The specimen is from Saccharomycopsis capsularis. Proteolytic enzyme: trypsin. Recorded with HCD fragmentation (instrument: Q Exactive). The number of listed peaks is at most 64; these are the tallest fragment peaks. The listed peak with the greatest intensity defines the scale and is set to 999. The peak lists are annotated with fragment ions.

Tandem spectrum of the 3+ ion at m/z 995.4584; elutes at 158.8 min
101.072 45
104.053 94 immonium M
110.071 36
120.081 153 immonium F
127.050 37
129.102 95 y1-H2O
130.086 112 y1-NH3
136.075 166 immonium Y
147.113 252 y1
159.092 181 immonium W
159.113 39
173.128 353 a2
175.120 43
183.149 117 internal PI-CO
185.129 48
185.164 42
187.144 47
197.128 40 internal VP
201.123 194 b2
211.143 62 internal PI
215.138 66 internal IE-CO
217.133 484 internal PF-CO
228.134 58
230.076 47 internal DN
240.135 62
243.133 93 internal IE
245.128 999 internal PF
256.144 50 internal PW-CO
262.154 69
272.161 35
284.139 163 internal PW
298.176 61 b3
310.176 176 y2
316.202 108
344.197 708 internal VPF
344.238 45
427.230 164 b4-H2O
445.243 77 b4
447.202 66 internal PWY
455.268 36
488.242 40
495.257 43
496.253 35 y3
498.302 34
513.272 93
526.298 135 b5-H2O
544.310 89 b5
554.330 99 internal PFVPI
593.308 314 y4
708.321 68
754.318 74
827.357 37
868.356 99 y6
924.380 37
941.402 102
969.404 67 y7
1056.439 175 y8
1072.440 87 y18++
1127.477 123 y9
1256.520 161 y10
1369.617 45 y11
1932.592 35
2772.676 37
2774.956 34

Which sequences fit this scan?
TVPFVPISGWNGDNMIEASTN[Deamidated]C[Carbamidomethyl]PWYK
Conf.: 0.98